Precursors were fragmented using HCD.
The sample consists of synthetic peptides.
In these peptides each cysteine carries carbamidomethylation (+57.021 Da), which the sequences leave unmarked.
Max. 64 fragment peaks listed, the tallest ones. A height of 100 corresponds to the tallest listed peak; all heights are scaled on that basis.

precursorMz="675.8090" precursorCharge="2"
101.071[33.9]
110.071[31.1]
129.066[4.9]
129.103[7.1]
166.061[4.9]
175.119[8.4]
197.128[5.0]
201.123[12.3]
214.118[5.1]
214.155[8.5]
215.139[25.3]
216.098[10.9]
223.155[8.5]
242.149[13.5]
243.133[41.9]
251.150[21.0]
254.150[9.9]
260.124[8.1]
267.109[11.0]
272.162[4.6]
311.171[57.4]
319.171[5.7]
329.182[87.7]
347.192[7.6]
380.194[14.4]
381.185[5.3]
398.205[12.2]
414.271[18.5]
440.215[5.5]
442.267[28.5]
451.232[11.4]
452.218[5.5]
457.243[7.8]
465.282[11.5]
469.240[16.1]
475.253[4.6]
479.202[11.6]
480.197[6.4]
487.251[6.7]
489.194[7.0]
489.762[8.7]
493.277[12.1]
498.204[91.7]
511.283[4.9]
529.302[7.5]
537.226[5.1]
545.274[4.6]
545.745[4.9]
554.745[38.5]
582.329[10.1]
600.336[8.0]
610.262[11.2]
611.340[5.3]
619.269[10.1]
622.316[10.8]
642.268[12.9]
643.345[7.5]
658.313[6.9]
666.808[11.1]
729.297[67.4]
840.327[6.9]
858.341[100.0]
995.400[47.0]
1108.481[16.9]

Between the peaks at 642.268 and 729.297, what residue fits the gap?
The distance between the peaks is 87.029, which fits the residue mass of serine (S), 87.032.

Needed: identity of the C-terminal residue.
Arginine, R.

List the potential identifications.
{"LELHESYCGSR": "very high"}

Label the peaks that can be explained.
immonium H 110.071
y1+ 175.119
a2+ 215.139
int LH-CO 223.155
b2+ 243.133
int LH 251.150
int HE 267.109
y3+ 319.171
int ELH 380.194
a4+ 465.282
y4+ 479.202
y8-H2O++ 489.194
b4+ 493.277
y8++ 498.204
y9-H2O++ 545.745
y9++ 554.745
y10-H2O++ 610.262
y10++ 619.269
b5+ 622.316
y5+ 642.268
precursor-H2O++ 666.808
y6+ 729.297
y7-H2O+ 840.327
y7+ 858.341
y8+ 995.400
y9+ 1108.481